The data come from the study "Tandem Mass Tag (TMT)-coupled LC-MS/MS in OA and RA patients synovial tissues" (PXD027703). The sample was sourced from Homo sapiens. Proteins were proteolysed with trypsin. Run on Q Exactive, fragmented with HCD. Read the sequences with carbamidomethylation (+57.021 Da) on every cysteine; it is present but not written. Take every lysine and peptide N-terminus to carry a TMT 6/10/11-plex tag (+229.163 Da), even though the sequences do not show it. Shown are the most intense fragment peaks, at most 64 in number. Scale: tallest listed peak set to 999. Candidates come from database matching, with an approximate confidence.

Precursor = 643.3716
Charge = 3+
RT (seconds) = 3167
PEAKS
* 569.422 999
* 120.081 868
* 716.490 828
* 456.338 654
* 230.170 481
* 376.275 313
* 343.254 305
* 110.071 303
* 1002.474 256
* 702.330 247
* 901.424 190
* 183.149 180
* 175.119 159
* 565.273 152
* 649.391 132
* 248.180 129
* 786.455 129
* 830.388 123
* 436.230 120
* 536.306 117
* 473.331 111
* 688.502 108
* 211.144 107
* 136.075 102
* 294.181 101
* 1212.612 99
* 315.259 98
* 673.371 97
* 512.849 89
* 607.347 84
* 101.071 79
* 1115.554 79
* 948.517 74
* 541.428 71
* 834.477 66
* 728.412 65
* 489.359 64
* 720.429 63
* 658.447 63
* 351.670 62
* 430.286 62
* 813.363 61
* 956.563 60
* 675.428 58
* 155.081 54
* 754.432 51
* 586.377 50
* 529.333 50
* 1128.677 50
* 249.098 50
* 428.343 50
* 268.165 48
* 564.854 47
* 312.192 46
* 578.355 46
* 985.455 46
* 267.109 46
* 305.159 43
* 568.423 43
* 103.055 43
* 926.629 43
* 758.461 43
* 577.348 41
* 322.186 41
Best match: LLLFPLTAQHENFR (confident)
Theoretical neutral mass: 1927.0883 Da; Mass error: +2.4 ppm; Bonds covered: 13 of 13; Species: Homo sapiens; Neutral mass: 1927.093 Da
Assignments:
175.119 → y(1) +R
322.186 → y(2) +F
436.230 → y(3) +N
565.273 → y(4) +E
702.330 → y(5) +H
351.670 → y(5)^2+
830.388 → y(6) +Q
901.424 → y(7) +A
1002.474 → y(8) +T
1115.554 → y(9) +L
1212.612 → y(10) +P
343.254 → b(1) +L
456.338 → b(2) +L
569.422 → b(3) +L
716.490 → b(4) +F
926.629 → b(6) +PL
305.159 → y(2)-NH3
813.363 → y(6)-NH3
985.455 → y(8)-NH3
315.259 → a(1)
428.343 → a(2)
541.428 → a(3)
183.149 → internal PL-CO
211.144 → internal PL
249.098 → internal HE-H2O
267.109 → internal HE
294.181 → internal PLT-H2O
312.192 → internal PLT
101.071 → imm Q
110.071 → imm H
120.081 → imm F
230.170 → whole tag